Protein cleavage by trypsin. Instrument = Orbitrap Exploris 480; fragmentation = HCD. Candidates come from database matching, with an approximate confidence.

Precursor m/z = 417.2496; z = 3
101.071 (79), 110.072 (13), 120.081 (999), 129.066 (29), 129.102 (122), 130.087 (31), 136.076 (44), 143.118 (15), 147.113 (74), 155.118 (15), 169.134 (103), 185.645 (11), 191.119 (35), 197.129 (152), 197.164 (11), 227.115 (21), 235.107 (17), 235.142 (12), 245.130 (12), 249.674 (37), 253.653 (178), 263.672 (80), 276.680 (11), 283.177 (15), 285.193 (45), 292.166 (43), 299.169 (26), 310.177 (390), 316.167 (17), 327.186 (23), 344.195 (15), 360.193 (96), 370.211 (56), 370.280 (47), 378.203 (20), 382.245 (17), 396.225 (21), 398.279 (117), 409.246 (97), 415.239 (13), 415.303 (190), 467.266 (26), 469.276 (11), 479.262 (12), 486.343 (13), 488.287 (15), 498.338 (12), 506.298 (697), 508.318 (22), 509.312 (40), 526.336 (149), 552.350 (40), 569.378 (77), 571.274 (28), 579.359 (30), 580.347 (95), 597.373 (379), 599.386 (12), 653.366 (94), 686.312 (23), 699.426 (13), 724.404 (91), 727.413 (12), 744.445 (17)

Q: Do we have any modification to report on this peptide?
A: No, none.

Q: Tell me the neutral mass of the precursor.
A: From (m/z − 1.00728) × 3 we get 1248.727 Da.

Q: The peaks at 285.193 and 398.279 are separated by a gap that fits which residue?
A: The residue matching the gap of 113.086 is leucine or isoleucine (L/I), residue mass 113.084.

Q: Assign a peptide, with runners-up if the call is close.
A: KVGLQAFPVYK
Assignment confidence: secure

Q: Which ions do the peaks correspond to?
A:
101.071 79 immonium Q
110.072 13 n/a
120.081 999 immonium F
129.066 29 n/a
129.102 122 y1-H2O
130.087 31 y1-NH3
136.076 44 immonium Y
143.118 15 n/a
147.113 74 y1
155.118 15 n/a
169.134 103 int PV-CO
185.645 11 n/a
191.119 35 n/a
197.129 152 int PV
197.164 11 n/a
227.115 21 n/a
235.107 17 n/a
235.142 12 n/a
245.130 12 int FP
249.674 37 n/a
253.653 178 y4^2
263.672 80 b5^2
276.680 11 n/a
283.177 15 n/a
285.193 45 b3
292.166 43 y2-H2O
299.169 26 n/a
310.177 390 y2
316.167 17 int AFP
327.186 23 y5^2
344.195 15 int FPV
360.193 96 int PVY
370.211 56 int GLQA
370.280 47 a4
378.203 20 n/a
382.245 17 n/a
396.225 21 n/a
398.279 117 b4
409.246 97 y3
415.239 13 n/a
415.303 190 n/a
467.266 26 n/a
469.276 11 n/a
479.262 12 n/a
486.343 13 n/a
488.287 15 y4-H2O
498.338 12 a5
506.298 697 y4
508.318 22 n/a
509.312 40 b5-NH3
526.336 149 b5
552.350 40 n/a
569.378 77 a6
571.274 28 n/a
579.359 30 b6-H2O
580.347 95 b6-NH3
597.373 379 b6
599.386 12 n/a
653.366 94 y5
686.312 23 n/a
699.426 13 n/a
724.404 91 y6
727.413 12 b7-NH3
744.445 17 b7

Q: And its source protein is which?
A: Large ribosomal subunit protein uL3 (rpl3, Q6LX10, Methanococcus maripaludis), residues 36 to 46.